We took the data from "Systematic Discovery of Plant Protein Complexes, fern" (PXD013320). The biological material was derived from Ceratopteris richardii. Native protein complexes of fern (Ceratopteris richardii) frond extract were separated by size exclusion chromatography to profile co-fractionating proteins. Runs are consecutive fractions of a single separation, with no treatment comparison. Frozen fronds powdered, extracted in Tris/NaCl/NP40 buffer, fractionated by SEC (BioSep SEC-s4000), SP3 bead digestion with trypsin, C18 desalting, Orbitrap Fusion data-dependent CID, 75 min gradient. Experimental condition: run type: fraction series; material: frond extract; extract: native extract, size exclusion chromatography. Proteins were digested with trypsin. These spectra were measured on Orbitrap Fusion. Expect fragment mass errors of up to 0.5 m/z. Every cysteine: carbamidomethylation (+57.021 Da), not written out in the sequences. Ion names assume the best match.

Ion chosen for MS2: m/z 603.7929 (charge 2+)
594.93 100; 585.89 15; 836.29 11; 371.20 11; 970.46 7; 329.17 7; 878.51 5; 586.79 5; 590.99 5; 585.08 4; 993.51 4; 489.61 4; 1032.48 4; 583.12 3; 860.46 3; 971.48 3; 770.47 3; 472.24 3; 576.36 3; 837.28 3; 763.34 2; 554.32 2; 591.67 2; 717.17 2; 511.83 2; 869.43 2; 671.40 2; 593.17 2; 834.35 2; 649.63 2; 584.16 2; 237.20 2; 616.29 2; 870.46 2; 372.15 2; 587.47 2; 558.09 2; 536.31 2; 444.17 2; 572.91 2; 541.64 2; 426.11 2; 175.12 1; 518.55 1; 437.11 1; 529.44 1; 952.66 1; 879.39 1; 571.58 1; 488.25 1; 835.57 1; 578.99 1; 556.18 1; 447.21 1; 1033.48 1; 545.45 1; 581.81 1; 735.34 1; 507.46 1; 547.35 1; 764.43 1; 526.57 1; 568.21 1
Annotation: 371.20 = y3 +PVR, 472.24 = y4 +T, 763.34 = y7 +M[+15.9949]SG, 511.83 = y10++ +STA, 836.29 = b9, 1032.48 = b11 +PV, 717.17 = b8-H2O, 594.93 = precursor-H2O++, 372.15 = y3 13C, 764.43 = y7 13C, 837.28 = b9 13C, 1033.48 = b11 13C
Interpretation: [+42.0106]-AASTAM[+15.9949]SGTPVR, probability 99%
Molecular formula: C48H83N15O19S | Precursor mass error: +0.2 ppm | Matched intensity: 53% | Bonds covered: 5 of 11 | Protein: NmrA-like domain-containing protein (KP509_07G004000, A0A8T2UFE5) | Measured neutral mass: 1205.571 Da